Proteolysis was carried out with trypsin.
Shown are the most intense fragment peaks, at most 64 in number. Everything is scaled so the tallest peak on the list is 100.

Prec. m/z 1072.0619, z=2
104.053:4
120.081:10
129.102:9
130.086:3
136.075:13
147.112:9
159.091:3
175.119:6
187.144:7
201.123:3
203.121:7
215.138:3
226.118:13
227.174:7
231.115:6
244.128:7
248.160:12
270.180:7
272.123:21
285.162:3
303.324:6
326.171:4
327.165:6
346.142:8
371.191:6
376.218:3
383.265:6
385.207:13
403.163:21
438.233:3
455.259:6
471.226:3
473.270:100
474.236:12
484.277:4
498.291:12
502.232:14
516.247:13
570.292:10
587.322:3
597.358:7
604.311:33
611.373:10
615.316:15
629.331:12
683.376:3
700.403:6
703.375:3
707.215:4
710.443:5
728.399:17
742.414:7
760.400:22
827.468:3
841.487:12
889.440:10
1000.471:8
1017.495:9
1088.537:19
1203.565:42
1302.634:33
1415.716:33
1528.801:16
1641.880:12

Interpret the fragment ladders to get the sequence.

The neutral mass calculated from the precursor m/z 1072.0619 and charge 2+ is 2142.109 Da.

y series | from C-terminus | start H2O + H+ (19.018):
y1 147.112: +128.094 = K
y2 248.160: +101.048 = T
y3 376.218: +128.058 = Q
y4 473.270: +97.052 = P
y5 604.311: +131.041 = M
y6 703.375: +99.064 = V
y7 760.400: +57.025 = G
y8 889.440: +129.040 = E
y9 1017.495: +128.055 = Q
y10 1088.537: +71.042 = A
y11 1203.565: +115.028 = D
y12 1302.634: +99.069 = V
y13 1415.716: +113.082 = L/I
y14 1528.801: +113.085 = L/I
y15 1641.880: +113.079 = L/I
Gap between the last y ion and the whole peptide (MH+): 501.24 = an open gap

Reading from the N-terminal end, the b series starts at a proton (1.007):
b2 231.115: +230.108 = a gap that fits E + T, or M + V (order open)
b3 346.142: +115.027 = D
b4 403.163: +57.021 = G
b5 502.232: +99.069 = V
b6 615.316: +113.084 = L/I
b7 728.399: +113.083 = L/I
b8 841.487: +113.088 = L/I

Result: [230.108 Da]DGVLLLVDAQEGVMPQTK, incomplete where a mass is shown. Read L as L or I.

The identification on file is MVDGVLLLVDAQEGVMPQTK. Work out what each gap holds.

MV weighs 230.109, for the gap of 230.108.
Peptide mass: 2142.106 Da (calculated).

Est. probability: 99%
What each peak is:
- 147.112: y1 +K
- 248.160: y2 +T
- 376.218: y3 +Q
- 473.270: y4 +P
- 604.311: y5 +M
- 703.375: y6 +V
- 760.400: y7 +G
- 889.440: y8 +E
- 1017.495: y9 +Q
- 1088.537: y10 +A
- 1203.565: y11 +D
- 1302.634: y12 +V
- 1415.716: y13 +L
- 1528.801: y14 +L
- 1641.880: y15 +L
- 231.115: b2 +MV
- 346.142: b3 +D
- 403.163: b4 +G
- 502.232: b5 +V
- 615.316: b6 +L
- 728.399: b7 +L
- 841.487: b8 +L
- 129.102: y1-H2O
- 130.086: y1-NH3
- 455.259: y4-H2O
- 1000.471: y9-NH3
- 203.121: a2
- 474.236: a5
- 587.322: a6
- 700.403: a7
- 226.118: internal PQ
- 227.174: internal LL
- 270.180: internal GVL
- 272.123: internal VDG
- 327.165: internal PQT
- 371.191: internal VDGV
- 383.265: internal GVLL
- 385.207: internal DGVL
- 104.053: M immonium